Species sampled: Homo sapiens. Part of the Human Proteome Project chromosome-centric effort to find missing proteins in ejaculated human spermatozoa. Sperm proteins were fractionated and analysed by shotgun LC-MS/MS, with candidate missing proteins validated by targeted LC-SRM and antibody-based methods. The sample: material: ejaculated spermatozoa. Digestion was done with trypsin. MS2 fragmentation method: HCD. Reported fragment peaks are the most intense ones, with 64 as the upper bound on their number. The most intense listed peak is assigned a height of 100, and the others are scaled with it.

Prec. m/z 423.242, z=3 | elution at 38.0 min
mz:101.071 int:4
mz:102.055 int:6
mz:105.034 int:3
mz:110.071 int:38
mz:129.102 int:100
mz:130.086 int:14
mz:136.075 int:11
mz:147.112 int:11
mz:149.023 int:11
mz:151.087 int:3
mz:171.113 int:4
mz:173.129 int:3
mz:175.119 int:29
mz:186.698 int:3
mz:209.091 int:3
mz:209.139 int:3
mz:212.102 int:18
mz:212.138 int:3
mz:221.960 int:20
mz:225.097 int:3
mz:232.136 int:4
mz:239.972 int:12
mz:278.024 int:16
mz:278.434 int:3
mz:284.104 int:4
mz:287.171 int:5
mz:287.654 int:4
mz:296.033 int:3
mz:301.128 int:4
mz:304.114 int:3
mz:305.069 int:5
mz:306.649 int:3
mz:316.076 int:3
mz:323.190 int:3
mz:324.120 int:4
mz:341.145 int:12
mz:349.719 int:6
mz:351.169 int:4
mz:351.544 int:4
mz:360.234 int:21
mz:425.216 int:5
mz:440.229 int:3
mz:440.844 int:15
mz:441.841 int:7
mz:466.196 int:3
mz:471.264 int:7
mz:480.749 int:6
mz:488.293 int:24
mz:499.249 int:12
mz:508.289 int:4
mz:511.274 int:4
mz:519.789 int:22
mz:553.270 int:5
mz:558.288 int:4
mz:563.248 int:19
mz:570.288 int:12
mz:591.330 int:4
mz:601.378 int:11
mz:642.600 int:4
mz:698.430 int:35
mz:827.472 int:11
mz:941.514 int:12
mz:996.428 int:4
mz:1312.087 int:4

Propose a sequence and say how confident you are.
KTPNEPLQGKR (99%)

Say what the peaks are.
y1	175.119
y3	360.234
y4	488.293
y5	601.378
y6	698.430
y6(2+)	349.719
y7	827.472
y8	941.514
y8(2+)	471.264
y9(2+)	519.789
b5	570.288
y9-17(2+)	511.274
b2-18	212.138
internal PNE	341.145
immonium Q	101.071
immonium E	102.055
Probable second peptide in the scan: KEIHTVPDM(ox)GK [z=3] - y1 147.112, y3 351.169, y4 466.196, b4 508.289, y5 563.248